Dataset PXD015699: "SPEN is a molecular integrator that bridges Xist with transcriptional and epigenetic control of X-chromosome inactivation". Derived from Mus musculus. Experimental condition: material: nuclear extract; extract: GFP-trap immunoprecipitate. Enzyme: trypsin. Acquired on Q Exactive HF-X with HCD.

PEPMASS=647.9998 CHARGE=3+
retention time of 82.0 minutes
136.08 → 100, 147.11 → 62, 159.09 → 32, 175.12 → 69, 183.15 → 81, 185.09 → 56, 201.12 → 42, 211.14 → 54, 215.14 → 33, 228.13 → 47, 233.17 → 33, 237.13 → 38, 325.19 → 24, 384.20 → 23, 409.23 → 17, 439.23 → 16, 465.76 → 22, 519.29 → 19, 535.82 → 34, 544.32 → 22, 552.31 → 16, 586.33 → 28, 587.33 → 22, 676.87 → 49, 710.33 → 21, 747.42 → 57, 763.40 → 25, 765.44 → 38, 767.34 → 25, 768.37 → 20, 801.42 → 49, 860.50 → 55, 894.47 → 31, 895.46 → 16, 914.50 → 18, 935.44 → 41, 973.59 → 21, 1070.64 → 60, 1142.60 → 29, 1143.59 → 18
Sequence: VFHYYGPALEFVQMIK (confident, 99%)
Calculated monoisotopic mass: 1940.9859 Da
Bonds covered: 8 of 15
Protein: Mdm2-binding protein (Mtbp, Q8BJS8)
Protein's organism: Mus musculus
Assignments: immonium Y at 136.08, y1 at 147.11, b3 at 384.20, y7-NH3 2+ at 439.23, y4 at 519.29, b5 at 710.33, y6 at 765.44, b6 at 767.34, y7 at 894.47, b8 at 935.44